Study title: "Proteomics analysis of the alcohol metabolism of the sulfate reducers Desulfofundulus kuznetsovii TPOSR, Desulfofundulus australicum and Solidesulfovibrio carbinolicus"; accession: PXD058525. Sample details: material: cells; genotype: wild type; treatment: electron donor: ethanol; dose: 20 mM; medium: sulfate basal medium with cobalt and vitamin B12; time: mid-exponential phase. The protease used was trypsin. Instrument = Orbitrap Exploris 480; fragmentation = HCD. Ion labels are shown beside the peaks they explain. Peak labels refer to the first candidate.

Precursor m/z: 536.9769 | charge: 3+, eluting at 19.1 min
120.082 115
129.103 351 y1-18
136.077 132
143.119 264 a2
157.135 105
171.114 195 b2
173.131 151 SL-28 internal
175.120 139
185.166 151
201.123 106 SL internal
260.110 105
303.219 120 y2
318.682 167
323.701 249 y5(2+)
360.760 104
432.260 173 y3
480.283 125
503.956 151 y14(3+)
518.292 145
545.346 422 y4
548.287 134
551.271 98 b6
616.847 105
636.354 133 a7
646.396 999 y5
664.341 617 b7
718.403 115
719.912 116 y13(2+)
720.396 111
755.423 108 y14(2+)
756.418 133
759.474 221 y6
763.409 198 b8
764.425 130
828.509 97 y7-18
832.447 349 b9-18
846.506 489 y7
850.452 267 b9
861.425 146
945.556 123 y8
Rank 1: VAAHDGLVSLTIERK (confident, 99%)
Formula: C70H121N21O22 | Precursor mass error: +5.8 ppm | Matched intensity: 74% | Precursor neutral mass: 1607.909 Da | Order taken from the database: A3-G6, R14-K15